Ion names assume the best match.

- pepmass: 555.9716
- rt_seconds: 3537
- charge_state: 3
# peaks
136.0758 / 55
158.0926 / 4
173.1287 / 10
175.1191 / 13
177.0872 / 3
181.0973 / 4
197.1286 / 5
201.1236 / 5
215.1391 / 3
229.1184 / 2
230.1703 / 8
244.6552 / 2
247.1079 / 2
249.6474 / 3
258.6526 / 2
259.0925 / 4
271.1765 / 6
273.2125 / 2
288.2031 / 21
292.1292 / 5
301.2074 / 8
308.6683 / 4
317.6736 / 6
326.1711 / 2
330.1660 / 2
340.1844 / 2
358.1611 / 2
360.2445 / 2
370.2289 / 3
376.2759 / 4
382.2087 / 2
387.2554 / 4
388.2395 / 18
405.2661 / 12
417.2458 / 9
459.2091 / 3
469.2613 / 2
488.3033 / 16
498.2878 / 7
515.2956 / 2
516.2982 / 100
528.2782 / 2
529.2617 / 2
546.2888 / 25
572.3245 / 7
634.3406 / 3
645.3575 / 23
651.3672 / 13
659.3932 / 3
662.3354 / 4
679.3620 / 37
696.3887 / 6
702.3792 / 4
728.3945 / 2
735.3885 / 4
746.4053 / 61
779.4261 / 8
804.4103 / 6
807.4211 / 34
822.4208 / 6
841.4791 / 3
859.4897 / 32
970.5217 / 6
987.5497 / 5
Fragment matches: y1 +R = 175.1191, y2 +L = 288.2031, y3 +E = 417.2458, y4 +E = 546.2888, y5 +V = 645.3575, y6 +T = 746.4053, y7 +I = 859.4897, y8 +Q = 987.5497, b1 +[+229.1629]-A = 301.2074, b2 +S = 388.2395, b3 +Q = 516.2982, b4 +Y = 679.3620, b5 +Q = 807.4211, y1-NH3 = 158.0926, y2-NH3 = 271.1765, y4-H2O = 528.2782, y4-NH3 = 529.2617, y6-H2O = 728.3945, y7-H2O = 841.4791, y8-NH3 = 970.5217, b2-H2O = 370.2289, b3-H2O = 498.2878, b4-NH3 = 662.3354, a1 = 273.2125, a2 = 360.2445, a3 = 488.3033, a4 = 651.3672, a5 = 779.4261, internal TV-CO = 173.1287, internal IT-H2O = 197.1286, internal TV = 201.1236, internal IT = 215.1391, internal VE = 229.1184, internal EE = 259.0925, internal QY = 292.1292, internal TVE = 330.1660, internal VEE = 358.1611, internal TVEE = 459.2091, Y immonium = 136.0758, intact tag = 230.1703
Possible peptides:
1) [+229.1629]-ASQYQITVEELR 99%
Modifications: a TMT 6/10/11-plex tag on the N-terminus
Chemical formula: C70[13C]4H121N18[15N]O24
Precursor error: -0.4 ppm
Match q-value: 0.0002
Protein match: Tiggrin (Tig, Q9VMD9)
Residues: 1707-1718
Taxon: Drosophila melanogaster
Precursor neutral mass: 1664.893 Da
Order taken from the database: none

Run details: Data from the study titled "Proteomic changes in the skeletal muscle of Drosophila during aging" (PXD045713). The analysed material came from Drosophila melanogaster. Conditions of this sample: run type: fraction series; strain: w1118; material: thorax (skeletal muscle), male; mixed conditions: age 1 week and 8 weeks; fraction: 11. Proteolytic enzyme: trypsin. The peptide ions were fragmented by HCD; the mass spectrometer was Orbitrap Fusion.